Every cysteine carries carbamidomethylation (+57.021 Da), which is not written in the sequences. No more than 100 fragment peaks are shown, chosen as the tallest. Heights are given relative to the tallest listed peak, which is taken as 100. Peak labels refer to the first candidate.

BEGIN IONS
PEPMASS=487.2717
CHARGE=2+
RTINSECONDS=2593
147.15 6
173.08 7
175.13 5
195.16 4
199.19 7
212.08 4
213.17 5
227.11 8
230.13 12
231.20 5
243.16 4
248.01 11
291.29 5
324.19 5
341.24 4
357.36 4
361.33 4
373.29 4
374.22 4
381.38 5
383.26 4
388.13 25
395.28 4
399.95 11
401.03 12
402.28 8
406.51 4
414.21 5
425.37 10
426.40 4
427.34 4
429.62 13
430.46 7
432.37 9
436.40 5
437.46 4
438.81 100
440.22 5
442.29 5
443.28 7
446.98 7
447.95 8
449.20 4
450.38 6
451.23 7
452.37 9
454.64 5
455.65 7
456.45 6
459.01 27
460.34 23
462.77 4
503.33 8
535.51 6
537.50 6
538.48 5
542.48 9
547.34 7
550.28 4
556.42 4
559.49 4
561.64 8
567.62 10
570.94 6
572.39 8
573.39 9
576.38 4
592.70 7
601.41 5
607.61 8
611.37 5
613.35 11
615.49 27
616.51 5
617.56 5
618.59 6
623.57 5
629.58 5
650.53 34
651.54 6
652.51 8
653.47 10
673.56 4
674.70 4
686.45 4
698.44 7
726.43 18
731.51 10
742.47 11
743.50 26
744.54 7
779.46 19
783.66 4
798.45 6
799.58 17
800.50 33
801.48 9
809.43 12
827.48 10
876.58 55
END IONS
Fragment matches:
147.15  y1
195.16  b2
230.13  y2-H2O
324.19  b3
361.33  y3
432.37  y4
438.81  y8 2+
503.33  y5
613.35  b6
650.53  y6
651.54  y6 isotope
726.43  b7
779.46  y7
809.43  b8-H2O
827.48  b8
876.58  y8
Rank 1: PPEFAALTK - very high, 99%
Share of listed intensity explained: 32%; Cleavages seen: 8 of 8; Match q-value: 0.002; Neutral mass: 972.529 Da; Specificity: one end was not made by the enzyme; Order not fixed by the main ion series: none

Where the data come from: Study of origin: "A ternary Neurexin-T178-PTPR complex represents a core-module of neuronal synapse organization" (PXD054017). The study's record names Mus musculus and Rattus norvegicus. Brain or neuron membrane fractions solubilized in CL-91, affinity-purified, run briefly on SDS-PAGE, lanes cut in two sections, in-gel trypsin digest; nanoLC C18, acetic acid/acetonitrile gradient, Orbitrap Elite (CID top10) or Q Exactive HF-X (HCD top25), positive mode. Experimental condition: material: brain membrane fraction; treatment: affinity purification with anti-NRX1-3; method: Orbitrap Elite, CID top10. Proteins were proteolysed with trypsin. Tandem mass spectra were obtained by CID. Expect fragment mass errors of up to 0.5 m/z.